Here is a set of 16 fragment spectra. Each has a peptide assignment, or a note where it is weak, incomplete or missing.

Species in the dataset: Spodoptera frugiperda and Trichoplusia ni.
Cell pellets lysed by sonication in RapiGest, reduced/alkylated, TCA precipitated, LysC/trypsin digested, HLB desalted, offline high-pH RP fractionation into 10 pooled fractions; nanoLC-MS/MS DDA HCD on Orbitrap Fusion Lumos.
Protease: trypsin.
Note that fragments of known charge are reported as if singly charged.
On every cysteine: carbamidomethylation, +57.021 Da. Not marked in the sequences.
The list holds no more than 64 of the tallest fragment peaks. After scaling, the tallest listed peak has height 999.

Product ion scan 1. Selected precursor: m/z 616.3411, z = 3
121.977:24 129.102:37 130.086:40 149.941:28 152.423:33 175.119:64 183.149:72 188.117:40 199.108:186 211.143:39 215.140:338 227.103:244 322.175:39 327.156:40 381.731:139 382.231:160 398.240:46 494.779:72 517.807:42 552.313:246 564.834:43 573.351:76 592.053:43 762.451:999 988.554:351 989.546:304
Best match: unknown

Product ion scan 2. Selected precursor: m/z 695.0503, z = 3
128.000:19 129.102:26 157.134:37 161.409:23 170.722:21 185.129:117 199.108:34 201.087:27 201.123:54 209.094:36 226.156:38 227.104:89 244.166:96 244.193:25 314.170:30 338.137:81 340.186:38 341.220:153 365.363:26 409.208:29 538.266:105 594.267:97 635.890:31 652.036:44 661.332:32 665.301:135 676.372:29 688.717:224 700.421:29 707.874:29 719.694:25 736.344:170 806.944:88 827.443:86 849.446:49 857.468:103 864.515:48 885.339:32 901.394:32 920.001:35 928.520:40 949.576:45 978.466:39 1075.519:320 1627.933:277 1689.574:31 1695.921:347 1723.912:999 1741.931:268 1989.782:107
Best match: not identified

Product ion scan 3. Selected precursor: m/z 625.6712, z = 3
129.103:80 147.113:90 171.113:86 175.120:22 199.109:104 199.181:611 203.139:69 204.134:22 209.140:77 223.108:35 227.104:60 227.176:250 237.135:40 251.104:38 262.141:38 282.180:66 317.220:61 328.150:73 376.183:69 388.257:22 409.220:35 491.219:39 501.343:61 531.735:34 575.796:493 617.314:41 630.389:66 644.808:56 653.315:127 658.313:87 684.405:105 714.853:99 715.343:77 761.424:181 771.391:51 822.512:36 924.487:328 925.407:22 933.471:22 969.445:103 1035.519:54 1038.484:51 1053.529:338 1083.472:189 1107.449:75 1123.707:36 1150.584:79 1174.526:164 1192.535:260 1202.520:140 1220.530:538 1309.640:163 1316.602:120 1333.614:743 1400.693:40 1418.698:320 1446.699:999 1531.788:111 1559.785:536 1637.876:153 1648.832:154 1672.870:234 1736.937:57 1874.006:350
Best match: no peptide assigned

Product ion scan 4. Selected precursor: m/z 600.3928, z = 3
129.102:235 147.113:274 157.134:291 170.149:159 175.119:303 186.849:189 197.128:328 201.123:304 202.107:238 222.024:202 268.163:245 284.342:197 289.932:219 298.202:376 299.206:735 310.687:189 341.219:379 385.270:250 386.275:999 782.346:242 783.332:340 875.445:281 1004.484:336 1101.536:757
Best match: not identified

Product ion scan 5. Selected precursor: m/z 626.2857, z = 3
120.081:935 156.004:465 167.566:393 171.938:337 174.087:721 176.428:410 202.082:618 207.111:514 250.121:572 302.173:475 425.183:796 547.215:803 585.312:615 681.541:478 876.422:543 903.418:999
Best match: no confident match

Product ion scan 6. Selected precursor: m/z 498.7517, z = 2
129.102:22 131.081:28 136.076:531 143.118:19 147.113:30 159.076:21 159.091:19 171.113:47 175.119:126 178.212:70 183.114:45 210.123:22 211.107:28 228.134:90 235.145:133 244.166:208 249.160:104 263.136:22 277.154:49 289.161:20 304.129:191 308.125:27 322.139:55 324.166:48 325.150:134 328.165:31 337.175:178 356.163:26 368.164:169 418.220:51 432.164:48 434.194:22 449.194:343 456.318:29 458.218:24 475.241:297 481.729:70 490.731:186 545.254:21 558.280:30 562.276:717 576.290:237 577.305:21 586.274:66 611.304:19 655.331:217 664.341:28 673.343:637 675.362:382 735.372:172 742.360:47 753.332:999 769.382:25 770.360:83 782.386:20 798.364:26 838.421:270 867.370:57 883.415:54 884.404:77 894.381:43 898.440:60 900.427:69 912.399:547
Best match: GTYLICNR, 95%
Modifications: only the fixed ones
Molecular formula: C42H69N13O13S
Precursor mass error: +3.0 ppm
Stretches of unproven order: G1-T2
Fragment matches: 131.08 a2, 136.08 immonium Y, 159.08 b2, 175.12 y1, 289.16 y2, 304.13 b3-H2O, 322.14 b3, 432.16 y3-NH3, 449.19 y3, 545.25 y4-NH3, 562.28 y4, 675.36 y5, 838.42 y6

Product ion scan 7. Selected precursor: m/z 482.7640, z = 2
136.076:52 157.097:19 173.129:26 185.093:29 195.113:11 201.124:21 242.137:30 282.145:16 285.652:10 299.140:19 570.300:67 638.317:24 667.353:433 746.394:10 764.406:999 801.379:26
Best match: LSPPSPGGPR, 90%
Modifications: none
Molecular formula: C42H69N13O13
Precursor mass error: -0.3 ppm
Stretches of unproven order: L1-S2, P6-R10
Fragment matches: 157.10 internal SP-CO, 173.13 a2, 185.09 internal SP, 195.11 internal PP, 201.12 b2, 242.14 y5^2+, 282.15 internal SPP, 285.65 y6^2+, 570.30 y6, 667.35 y7, 746.39 y8-H2O, 764.41 y8

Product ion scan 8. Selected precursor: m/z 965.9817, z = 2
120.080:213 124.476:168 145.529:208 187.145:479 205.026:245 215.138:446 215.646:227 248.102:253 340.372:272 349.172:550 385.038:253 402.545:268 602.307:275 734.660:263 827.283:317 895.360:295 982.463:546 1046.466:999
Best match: unknown

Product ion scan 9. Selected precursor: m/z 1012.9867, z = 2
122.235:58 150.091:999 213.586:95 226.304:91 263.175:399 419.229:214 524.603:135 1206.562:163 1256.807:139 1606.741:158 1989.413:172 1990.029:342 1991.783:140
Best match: LASFSILDWCNDNWRK, 60%
Fragment matches: 419.23 b4, 1606.74 y12

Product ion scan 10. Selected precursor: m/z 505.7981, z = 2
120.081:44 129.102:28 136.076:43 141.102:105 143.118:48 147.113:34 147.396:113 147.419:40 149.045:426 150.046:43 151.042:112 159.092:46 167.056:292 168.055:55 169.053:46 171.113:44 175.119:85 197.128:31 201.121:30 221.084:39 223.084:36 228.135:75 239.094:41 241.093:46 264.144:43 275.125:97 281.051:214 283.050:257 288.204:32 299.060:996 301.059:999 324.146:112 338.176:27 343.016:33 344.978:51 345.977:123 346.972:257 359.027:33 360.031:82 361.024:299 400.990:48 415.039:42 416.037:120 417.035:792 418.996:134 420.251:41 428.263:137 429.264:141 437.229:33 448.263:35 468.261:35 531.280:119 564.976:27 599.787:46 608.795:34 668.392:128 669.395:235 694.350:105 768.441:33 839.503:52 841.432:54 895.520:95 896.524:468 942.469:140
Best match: unidentified

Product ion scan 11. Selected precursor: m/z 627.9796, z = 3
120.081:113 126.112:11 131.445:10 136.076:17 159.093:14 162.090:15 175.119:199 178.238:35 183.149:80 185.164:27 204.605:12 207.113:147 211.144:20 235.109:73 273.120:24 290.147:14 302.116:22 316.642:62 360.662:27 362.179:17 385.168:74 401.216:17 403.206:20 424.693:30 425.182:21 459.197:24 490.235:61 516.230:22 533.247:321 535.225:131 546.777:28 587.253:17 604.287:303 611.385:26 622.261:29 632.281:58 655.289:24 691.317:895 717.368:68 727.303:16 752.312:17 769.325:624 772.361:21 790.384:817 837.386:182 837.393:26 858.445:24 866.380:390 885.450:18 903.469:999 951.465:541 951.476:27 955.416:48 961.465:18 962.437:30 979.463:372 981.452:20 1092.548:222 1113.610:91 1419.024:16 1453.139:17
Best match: no reliable match

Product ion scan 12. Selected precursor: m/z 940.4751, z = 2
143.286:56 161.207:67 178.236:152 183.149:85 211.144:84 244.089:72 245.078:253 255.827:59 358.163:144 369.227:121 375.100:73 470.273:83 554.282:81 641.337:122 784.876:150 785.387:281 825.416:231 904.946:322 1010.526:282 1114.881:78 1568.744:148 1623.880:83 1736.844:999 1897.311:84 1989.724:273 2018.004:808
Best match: unidentified

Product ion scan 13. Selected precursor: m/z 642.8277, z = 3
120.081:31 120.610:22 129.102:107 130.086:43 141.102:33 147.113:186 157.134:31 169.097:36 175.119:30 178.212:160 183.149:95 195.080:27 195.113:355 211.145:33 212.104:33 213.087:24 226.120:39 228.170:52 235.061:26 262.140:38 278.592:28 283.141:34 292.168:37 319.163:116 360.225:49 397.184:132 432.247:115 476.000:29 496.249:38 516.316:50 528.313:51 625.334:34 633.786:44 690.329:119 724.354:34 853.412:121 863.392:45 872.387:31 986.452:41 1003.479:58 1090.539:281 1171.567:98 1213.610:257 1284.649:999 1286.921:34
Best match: none found

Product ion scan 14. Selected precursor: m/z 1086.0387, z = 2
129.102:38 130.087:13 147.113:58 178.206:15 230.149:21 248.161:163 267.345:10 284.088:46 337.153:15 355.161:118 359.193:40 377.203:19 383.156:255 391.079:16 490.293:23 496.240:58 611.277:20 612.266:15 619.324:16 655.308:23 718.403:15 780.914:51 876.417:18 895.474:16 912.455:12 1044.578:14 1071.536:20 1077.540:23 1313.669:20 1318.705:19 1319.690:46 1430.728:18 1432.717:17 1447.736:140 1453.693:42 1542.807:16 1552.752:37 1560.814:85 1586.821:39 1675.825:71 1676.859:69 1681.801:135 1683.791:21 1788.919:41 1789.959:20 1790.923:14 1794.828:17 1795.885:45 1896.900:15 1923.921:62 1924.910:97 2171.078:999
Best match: CGFQTMLVLSGVTSAEELTK, 40%
Fragment matches: 129.10 y1-H2O, 130.09 y1-NH3, 147.11 y1, 230.15 y2-H2O, 248.16 y2, 359.19 internal VTSA, 490.29 y4, 619.32 y5, 780.91 y15-NH3^2+, 895.47 y17-NH3^2+, 1077.54 precursor-NH3^2+, 1552.75 b15, 1560.81 y15-NH3, 1681.80 b16, 1788.92 y17-H2O, 1923.92 b18, 1924.91 b18 M+1, 2171.08 precursor

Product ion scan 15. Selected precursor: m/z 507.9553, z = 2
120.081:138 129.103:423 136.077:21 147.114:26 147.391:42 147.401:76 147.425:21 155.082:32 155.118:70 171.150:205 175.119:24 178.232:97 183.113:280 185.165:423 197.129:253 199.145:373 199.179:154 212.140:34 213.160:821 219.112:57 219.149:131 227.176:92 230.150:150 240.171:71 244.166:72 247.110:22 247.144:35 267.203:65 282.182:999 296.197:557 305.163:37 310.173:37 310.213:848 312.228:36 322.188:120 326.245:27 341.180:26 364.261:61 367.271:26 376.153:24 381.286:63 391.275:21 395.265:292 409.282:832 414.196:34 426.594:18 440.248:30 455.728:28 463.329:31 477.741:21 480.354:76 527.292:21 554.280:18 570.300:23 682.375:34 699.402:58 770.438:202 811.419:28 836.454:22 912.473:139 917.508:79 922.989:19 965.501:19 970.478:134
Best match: unknown

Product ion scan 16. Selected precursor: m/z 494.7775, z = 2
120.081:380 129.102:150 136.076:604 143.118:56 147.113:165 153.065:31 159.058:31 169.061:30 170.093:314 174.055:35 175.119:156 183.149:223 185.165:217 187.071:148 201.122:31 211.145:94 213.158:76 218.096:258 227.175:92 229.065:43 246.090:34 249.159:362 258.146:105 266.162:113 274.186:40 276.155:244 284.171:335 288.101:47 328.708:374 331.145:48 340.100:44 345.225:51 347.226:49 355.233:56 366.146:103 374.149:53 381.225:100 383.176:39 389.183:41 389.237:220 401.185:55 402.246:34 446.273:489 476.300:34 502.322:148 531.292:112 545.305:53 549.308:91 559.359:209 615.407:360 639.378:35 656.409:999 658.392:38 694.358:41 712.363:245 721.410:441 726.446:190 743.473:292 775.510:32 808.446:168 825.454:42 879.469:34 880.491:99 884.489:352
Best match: NMQLILEK, 95%
Modifications: none
Molecular formula: C43H77N11O13S
Precursor mass error: -1.9 ppm
Stretches of unproven order: N1-M2
Fragment matches: 129.10 y1-H2O, 147.11 y1, 218.10 a2, 229.07 b2-NH3, 246.09 b2, 258.15 y2-H2O, 276.16 y2, 355.23 internal QLI, 374.15 b3, 389.24 y3, 502.32 y4, 615.41 y5, 726.45 y6-NH3, 743.47 y6